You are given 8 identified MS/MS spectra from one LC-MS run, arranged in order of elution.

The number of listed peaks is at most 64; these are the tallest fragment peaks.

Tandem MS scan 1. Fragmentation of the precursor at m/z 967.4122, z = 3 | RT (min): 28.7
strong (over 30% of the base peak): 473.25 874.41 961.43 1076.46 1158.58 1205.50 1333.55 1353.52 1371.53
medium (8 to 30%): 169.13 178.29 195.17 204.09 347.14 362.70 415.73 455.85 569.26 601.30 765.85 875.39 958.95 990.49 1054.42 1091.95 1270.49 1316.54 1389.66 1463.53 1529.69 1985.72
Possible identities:
* SESHPGSQEDSETPVQEDSGSEQPSNR: 90%
Formula: C113H174N36O54
Error: +5.9 ppm
Organism: Zalophus californianus
Stretches of unproven order: S1-D10, S11-E12, P14-V15, G20-E22, P24-R27
Explained peaks:
473.25 → y4
601.30 → y5
874.41 → y8
961.43 → y9
1076.46 → y10
1205.50 → y11
1333.55 → y12
1529.69 → y14
1054.42 → b10
1270.49 → b12
1371.53 → b13
1316.54 → y12-NH3
1353.52 → b13-H2O
569.26 → int PVQED

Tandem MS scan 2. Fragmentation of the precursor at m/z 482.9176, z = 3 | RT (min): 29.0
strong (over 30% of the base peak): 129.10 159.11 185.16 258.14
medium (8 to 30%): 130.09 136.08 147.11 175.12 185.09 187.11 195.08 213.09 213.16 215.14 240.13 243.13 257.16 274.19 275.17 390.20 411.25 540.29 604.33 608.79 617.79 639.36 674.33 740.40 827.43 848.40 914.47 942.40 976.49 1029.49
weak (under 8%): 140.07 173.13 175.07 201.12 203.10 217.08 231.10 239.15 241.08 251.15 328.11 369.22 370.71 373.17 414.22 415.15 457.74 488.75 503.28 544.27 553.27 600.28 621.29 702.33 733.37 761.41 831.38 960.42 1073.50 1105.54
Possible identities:
* VLEEKDETLDQK: 99%
Formula: C61H103N15O25
Error: +4.2 ppm
Organism: Zalophus californianus
Stretches of unproven order: none
Explained peaks:
147.11 → y1
275.17 → y2
390.20 → y3
503.28 → y4
604.33 → y5
733.37 → y6
848.40 → y7
976.49 → y8
488.75 → y8++
1105.54 → y9
553.27 → y9++
617.79 → y10++
674.33 → y11++
213.16 → b2
129.10 → y1-H2O
130.09 → y1-NH3
257.16 → y2-H2O
258.14 → y2-NH3
373.17 → y3-NH3
831.38 → y7-NH3
544.27 → y9-H2O++
608.79 → y10-H2O++
185.16 → a2
Probably co-isolated: SVETDSSTVEHVR [z=3] - y1 175.12, b2 187.11, y2 274.19, y3 411.25, y4 540.29, y5 639.36, y6 740.40, y7 827.43, y8 914.47, y9 1029.49

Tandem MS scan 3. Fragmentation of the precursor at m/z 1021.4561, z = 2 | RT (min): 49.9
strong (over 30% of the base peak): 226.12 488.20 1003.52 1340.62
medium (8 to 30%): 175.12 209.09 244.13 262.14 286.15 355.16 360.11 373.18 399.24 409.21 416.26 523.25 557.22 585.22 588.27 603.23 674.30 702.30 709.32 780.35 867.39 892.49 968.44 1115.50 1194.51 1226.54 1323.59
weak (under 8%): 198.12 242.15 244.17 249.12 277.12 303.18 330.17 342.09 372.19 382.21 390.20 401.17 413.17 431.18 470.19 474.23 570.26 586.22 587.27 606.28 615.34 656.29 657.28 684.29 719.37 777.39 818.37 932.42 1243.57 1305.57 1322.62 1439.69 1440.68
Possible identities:
* DKEDDVPQFTSAGENFDK: 99%
Formula: C87H128N22O35
Error: +3.1 ppm
Organism: Zalophus californianus
Stretches of unproven order: D1-K2, E3-D4, G13-E14, D17-K18
Explained peaks:
262.14 → y2
409.21 → y3
523.25 → y4
709.32 → y6
780.35 → y7
867.39 → y8
968.44 → y9
1115.50 → y10
1243.57 → y11
1340.62 → y12
1439.69 → y13
244.13 → b2
488.20 → b4
603.23 → b5
702.30 → b6
588.27 → b10++
1226.54 → y11-NH3
1322.62 → y12-H2O
1323.59 → y12-NH3
226.12 → b2-H2O
355.16 → b3-H2O
470.19 → b4-H2O
585.22 → b5-H2O
684.29 → b6-H2O
674.30 → a6
249.12 → int FT
342.09 → int EDD-H2O
360.11 → int EDD
474.23 → int PQFT

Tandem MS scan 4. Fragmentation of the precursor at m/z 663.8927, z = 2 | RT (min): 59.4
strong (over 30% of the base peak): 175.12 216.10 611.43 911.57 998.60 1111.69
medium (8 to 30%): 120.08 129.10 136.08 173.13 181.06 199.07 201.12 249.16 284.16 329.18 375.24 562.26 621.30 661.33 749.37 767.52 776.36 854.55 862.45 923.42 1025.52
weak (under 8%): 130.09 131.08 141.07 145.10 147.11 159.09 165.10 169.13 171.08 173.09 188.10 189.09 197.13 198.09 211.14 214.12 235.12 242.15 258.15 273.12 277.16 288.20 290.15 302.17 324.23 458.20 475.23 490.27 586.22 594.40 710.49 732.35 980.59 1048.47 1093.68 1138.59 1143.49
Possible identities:
* SQISTLHKSVVK: 90%
Formula: C58H103N17O18
Error: +3.1 ppm
Organism: Zalophus californianus
Stretches of unproven order: S1-Q2, T5-V11
Explained peaks:
147.11 → y1
911.57 → y8
998.60 → y9
1111.69 → y10
216.10 → b2
329.18 → b3
129.10 → y1-H2O
130.09 → y1-NH3
980.59 → y9-H2O
1093.68 → y10-H2O
198.09 → b2-H2O
199.07 → b2-NH3
188.10 → a2
284.16 → int IST-H2O
302.17 → int IST

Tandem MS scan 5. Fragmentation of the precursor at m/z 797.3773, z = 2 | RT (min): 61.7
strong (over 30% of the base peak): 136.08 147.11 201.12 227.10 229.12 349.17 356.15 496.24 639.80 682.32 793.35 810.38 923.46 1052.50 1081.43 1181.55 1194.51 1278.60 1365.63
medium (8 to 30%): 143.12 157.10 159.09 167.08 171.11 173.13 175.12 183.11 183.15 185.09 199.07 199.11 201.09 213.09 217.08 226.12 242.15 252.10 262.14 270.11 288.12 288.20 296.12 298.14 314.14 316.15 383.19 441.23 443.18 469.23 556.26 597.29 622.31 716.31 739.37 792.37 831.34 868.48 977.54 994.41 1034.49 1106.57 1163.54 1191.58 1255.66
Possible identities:
* VESPEEIQWFSDK: 99%
Formula: C72H104N16O25
Error: +2.6 ppm
Organism: Zalophus californianus
Stretches of unproven order: V1-E2
Explained peaks:
147.11 → y1
262.14 → y2
349.17 → y3
496.24 → y4
682.32 → y5
810.38 → y6
923.46 → y7
1052.50 → y8
1181.55 → y9
1278.60 → y10
639.80 → y10++
1365.63 → y11
229.12 → b2
316.15 → b3
792.37 → y6-H2O
793.35 → y6-NH3
1034.49 → y8-H2O
1163.54 → y9-H2O
298.14 → b3-H2O
201.12 → a2
157.10 → int SP-CO
167.08 → int SP-H2O
185.09 → int SP
199.07 → int ES-H2O
199.11 → int PE-CO
217.08 → int ES
227.10 → int PE
242.15 → int IQ
296.12 → int ESP-H2O
314.14 → int ESP
356.15 → int PEE
443.18 → int ESPE
469.23 → int PEEI
597.29 → int PEEIQ
159.09 → immonium W

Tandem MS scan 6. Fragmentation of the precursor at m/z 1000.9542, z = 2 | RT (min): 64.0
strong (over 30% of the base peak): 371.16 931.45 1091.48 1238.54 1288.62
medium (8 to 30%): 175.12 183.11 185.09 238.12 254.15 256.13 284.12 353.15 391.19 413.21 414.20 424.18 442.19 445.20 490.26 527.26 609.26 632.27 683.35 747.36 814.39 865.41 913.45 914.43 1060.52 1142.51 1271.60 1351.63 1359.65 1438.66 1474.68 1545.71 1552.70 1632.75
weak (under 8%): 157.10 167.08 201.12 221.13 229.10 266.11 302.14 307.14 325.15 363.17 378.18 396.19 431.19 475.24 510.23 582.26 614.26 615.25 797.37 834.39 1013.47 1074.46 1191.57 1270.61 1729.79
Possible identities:
* EATFNSLFC(+57.02)PSGAEVSER: 99%
Formula: C85H129N23O31S
Error: -0.4 ppm
Organism: Zalophus californianus
Stretches of unproven order: E1-T3, G12-E14, S16-E17
Explained peaks:
175.12 → y1
391.19 → y3
490.26 → y4
747.36 → y7
834.39 → y8
931.45 → y9
1091.48 → y10
1238.54 → y11
1351.63 → y12
1438.66 → y13
1552.70 → y14
302.14 → b3
284.12 → b3-H2O
431.19 → b4-H2O
632.27 → b6-H2O
157.10 → int PS-CO
167.08 → int PS-H2O
183.11 → int SL-H2O
185.09 → int PS
201.12 → int SL
363.17 → int TFN
442.19 → int PSGAE
445.20 → int EVSE

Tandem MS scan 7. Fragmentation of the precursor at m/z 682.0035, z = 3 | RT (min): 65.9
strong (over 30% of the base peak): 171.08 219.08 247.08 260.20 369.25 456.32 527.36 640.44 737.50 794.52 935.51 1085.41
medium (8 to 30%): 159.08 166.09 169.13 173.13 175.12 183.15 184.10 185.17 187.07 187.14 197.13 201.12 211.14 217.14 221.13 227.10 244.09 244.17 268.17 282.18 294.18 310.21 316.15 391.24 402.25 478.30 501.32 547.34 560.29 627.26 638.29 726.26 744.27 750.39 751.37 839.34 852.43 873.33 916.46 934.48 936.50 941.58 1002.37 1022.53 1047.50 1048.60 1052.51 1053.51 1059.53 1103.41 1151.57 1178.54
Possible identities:
* DMLC(+57.02)SHEETFGPLAPVIK: 99%
Formula: C90H142N22O28S2
Error: +4.0 ppm
Organism: Zalophus californianus
Stretches of unproven order: D1-M2, L3-E7, P15-V16, I17-K18
Explained peaks:
260.20 → y2
456.32 → y4
527.36 → y5
640.44 → y6
737.50 → y7
369.25 → y7++
794.52 → y8
941.58 → y9
247.08 → b2
873.33 → b7
1002.37 → b8
1103.41 → b9
1085.41 → b9-H2O
219.08 → a2
169.13 → int PV-CO
183.15 → int PL-CO
197.13 → int PV
211.14 → int PL
268.17 → int GPL
282.18 → int PLA
310.21 → int PVI
478.30 → int PLAPV

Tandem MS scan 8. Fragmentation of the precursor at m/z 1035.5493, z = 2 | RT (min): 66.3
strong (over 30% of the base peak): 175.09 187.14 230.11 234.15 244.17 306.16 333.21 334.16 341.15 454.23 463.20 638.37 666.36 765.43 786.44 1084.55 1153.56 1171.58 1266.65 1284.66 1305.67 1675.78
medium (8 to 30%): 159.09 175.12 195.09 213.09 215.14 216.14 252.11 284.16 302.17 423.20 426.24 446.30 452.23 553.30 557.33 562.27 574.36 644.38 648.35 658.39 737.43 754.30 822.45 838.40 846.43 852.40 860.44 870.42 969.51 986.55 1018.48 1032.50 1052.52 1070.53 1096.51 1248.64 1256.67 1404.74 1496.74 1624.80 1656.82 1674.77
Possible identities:
* TLSLGGHVGFDSLPDQLVSK: 99%
Formula: C92H148N24O30
Error: +2.3 ppm
Organism: Zalophus californianus
Stretches of unproven order: T1-L2, L4-H7, P14-D15, S19-K20
Explained peaks:
234.15 → y2
333.21 → y3
446.30 → y4
574.36 → y5
786.44 → y7
986.55 → y9
1248.64 → y11
1305.67 → y12
1404.74 → y13
215.14 → b2
302.17 → b3
666.36 → b7
765.43 → b8
822.45 → b9
969.51 → b10
1084.55 → b11
1171.58 → b12
1284.66 → b13
1496.74 → b15
1624.80 → b16
216.14 → y2-H2O
557.33 → y5-NH3
284.16 → b3-H2O
648.35 → b7-H2O
1153.56 → b12-H2O
1266.65 → b13-H2O
860.44 → b17-H2O++
187.14 → a2
638.37 → a7
737.43 → a8
1256.67 → a13
195.09 → int GH
213.09 → int PD
252.11 → int GGH
341.15 → int PDQ
454.23 → int LPDQ
553.30 → int PDQLV
Probably co-isolated: FWEVISDEHGIDPTGTYHGDSDLQLDR [z=3] - y1 175.12, b2 334.16, b3 463.20, b4 562.27, y5 644.38, y7 846.43, y9 1018.48, y15 1674.77

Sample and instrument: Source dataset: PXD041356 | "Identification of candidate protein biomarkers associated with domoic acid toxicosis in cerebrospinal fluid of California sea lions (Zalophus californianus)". The sample was obtained from Zalophus californianus. Proteomics of cerebrospinal fluid from stranded California sea lions to find candidate biomarkers of domoic acid toxicosis. Animals were grouped as acute toxicosis (n=8), chronic toxicosis (n=19) or no toxicosis (n=13), with 40 post-mortem CSF samples analysed label-free. Recorded for this sample: material: cerebrospinal fluid; setting: stranded animals in rehabilitation, collected post-mortem. Digestion of the proteins employed trypsin. Which instrument? Orbitrap Fusion Lumos.